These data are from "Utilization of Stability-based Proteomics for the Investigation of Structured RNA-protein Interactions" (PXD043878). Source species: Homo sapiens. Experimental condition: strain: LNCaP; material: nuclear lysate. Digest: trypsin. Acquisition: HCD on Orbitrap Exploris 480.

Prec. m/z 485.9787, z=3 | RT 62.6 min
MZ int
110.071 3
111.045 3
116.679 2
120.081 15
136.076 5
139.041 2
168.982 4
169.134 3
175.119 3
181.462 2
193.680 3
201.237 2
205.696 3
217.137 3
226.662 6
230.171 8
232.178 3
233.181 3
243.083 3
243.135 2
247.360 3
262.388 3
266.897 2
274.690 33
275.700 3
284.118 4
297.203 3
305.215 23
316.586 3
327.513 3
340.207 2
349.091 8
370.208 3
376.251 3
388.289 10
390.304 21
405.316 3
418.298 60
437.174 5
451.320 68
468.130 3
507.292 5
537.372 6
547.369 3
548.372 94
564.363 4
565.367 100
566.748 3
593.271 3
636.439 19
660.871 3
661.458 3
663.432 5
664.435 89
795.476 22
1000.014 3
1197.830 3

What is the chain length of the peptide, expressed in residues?
7 residues long.

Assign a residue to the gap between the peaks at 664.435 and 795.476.
They sit 131.041 apart, and that matches methionine (M) (residue mass 131.040).

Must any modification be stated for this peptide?
Yes, it is modified: a TMTpro tag on the N-terminus and a TMTpro tag on K7.

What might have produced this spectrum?
(tmtpro)-IFVMIPK(tmtpro) - 99%

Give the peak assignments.
y(1) 451.32
y(2) 548.37
y(2)^2 274.69
y(3) 661.46
b(1) 418.30
b(2) 565.37
b(3) 664.44
b(4) 795.48
a(1) 390.30
a(2) 537.37
a(3) 636.44
immonium F 120.08
whole tag 305.22

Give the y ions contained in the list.
y1, y2 and y3.

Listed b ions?
b1, b2, b3 and b4.

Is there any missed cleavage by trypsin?
Zero.